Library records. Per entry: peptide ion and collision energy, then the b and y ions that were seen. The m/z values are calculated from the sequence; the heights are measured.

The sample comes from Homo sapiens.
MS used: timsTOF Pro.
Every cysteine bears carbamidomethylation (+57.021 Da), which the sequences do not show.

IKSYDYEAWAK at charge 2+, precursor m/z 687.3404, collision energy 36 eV
> 329.218/572 b3
> 404.229/999 y3
> 475.266/247 y4
> 604.309/391 y5
> 767.372/350 y6
> 882.399/46 y7
> 1045.463/335 y8
> 1132.495/422 y9
> 1156.531/345 b9

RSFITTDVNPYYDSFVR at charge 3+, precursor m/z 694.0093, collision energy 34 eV
> 504.293/575 b4
> 508.288/220 y4
> 517.767/999 b9^2+
> 523.751/390 y8^2+
> 566.293/584 b10^2+
> 580.772/335 y9^2+
> 623.315/300 y5
> 706.388/350 b6
> 786.378/749 y6
> 821.415/794 b7
> 920.484/300 b8
> 949.441/455 y7
> 1034.526/235 b9
> 1046.494/255 y8
> 1160.537/240 y9

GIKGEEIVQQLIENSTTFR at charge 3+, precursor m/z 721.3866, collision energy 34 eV
> 322.187/463 y2
> 413.737/297 b8^2+
> 423.235/328 y3
> 477.766/432 b9^2+
> 485.272/251 b5
> 524.283/409 y4
> 541.796/386 b10^2+
> 598.338/520 b11^2+
> 604.817/363 y10^2+
> 611.315/347 y5
> 614.314/239 b6
> 668.846/424 y11^2+
> 725.358/841 y6
> 727.398/247 b7
> 826.467/293 b8
> 854.400/999 y7
> 967.484/359 y8
> 1080.568/239 y9
> 1082.584/397 b10
> 1195.668/204 b11
> 1208.627/170 y10

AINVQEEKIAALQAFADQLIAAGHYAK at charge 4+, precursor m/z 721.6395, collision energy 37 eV
> 518.272/437 y4
> 526.298/687 b5
> 584.322/999 b11^2+
> 646.331/410 y6
> 717.368/553 y7
> 738.386/277 y14^2+
> 784.384/544 b7
> 802.415/740 y15^2+
> 830.452/660 y8
> 912.479/473 b8
> 1096.600/544 b10
> 1167.637/161 b11
> 1257.659/553 y12

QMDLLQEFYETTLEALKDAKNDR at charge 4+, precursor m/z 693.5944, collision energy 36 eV
> 375.133/618 b3
> 480.267/963 y8^2+
> 488.217/410 b4
> 532.284/604 y4
> 580.307/747 y10^2+
> 601.301/518 b5
> 603.321/338 y5
> 636.849/582 y11^2+
> 687.373/668 y12^2+
> 718.348/374 y6
> 729.360/345 b6
> 737.897/668 y13^2+
> 802.418/870 y14^2+
> 846.443/180 y7
> 858.403/525 b7
> 883.950/999 y15^2+
> 957.484/467 y16^2+
> 959.527/137 y8
> 1030.564/259 y9
> 1159.607/331 y10
> 1603.829/65 y14

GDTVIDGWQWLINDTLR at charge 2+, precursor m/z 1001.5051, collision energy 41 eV
> 274.103/420 b3
> 486.256/700 b5
> 504.278/803 y4
> 601.283/532 b6
> 618.321/999 y5
> 731.405/523 y6
> 844.489/401 y7
> 972.442/355 b9
> 1030.568/607 y8
> 1271.605/672 b11